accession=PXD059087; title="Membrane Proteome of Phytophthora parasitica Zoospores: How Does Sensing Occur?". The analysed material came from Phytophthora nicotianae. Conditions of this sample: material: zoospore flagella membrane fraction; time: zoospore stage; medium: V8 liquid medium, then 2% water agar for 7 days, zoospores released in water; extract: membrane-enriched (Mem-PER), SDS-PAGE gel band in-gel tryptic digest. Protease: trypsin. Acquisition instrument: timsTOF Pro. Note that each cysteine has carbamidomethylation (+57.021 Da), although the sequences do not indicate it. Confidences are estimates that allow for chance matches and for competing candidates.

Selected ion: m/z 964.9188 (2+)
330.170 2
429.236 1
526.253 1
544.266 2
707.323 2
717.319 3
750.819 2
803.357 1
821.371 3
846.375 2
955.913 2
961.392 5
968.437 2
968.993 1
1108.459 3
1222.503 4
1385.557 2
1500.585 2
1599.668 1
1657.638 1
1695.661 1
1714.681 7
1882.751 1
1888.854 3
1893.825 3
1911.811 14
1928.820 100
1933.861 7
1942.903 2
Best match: TIDVDYNFDENEDSPR (very strong, 99%)
PTMs: none; Calculated monoisotopic mass: 1927.8072 Da; Intensity explained: 81%; Backbone bonds with an ion: 10 of 15; Neutral mass: 1927.823 Da
What each peak is: 330.170 is b3+, 429.236 is b4+, 526.253 is b5-H2O+, 544.266 is b5+, 707.323 is b6+, 717.319 is y6+, 803.357 is b7-H2O+, 821.371 is b7+, 846.375 is y7+, 955.913 is p-H2O++, 961.392 is y8+, 968.437 is b8+, 1108.459 is y9+, 1222.503 is y10+, 1385.557 is y11+, 1500.585 is y12+, 1599.668 is y13+, 1657.638 is b14+, 1714.681 is y14+, 1928.820 is p+